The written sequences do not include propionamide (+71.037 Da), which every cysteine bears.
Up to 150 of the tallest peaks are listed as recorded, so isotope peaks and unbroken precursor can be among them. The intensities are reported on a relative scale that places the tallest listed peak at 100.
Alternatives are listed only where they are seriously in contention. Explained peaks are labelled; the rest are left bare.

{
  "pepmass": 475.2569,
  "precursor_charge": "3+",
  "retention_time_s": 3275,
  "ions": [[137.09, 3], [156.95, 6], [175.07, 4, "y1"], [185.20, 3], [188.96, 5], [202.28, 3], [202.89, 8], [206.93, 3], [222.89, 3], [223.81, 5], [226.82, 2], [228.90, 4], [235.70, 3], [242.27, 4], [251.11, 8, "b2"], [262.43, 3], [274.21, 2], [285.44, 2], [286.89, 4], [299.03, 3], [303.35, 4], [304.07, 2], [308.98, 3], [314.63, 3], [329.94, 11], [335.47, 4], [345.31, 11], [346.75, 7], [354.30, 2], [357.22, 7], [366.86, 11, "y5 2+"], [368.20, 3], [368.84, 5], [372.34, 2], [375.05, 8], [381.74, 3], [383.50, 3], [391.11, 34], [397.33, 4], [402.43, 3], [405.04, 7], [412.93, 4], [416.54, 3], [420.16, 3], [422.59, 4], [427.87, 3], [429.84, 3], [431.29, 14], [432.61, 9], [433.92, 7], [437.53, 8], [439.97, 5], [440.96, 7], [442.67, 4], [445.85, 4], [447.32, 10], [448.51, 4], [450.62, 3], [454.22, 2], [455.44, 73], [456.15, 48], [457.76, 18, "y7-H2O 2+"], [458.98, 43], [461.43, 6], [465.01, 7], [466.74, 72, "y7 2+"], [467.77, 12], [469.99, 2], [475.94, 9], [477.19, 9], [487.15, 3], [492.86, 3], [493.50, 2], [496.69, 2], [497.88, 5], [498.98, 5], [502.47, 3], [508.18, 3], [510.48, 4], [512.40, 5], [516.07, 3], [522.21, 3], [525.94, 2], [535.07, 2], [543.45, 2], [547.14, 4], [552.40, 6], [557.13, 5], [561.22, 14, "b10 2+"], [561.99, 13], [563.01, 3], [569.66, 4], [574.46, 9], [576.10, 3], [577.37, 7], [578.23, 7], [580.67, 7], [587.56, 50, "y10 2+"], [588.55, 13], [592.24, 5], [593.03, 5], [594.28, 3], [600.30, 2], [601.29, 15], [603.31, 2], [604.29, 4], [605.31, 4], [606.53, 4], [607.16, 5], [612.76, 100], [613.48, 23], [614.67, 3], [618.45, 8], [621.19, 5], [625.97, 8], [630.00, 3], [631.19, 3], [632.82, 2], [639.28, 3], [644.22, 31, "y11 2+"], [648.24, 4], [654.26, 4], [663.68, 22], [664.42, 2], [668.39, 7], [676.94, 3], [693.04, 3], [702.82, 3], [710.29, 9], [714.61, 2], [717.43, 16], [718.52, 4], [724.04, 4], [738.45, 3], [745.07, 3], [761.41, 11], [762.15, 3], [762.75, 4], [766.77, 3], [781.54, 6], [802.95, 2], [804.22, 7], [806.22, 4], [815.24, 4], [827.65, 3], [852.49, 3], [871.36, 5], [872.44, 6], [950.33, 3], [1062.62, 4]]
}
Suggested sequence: HIAVAEAYHEKR 90%
Molecular formula: C63H98N20O18
Monoisotopic mass: 1422.7368 Da
Mass error: +8.5 ppm
Matched intensity: 17%
Neutral mass: 1422.749 Da
Order not shown by the fragments: A3-A5, E6-A7, Y8-E10

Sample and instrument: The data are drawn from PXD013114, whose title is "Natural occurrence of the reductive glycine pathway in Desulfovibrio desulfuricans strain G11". Derived from Desulfovibrio falkowii. Sample conditions: strain: G11 (DSM 7057); material: cells; medium: heterotrophic (acetate/H2/CO2/sulphate); time: late exponential phase. Enzyme used for proteolysis: trypsin. Spectra were recorded on LTQ Orbitrap using CID fragmentation. Fragment m/z values are accurate only to about 0.5.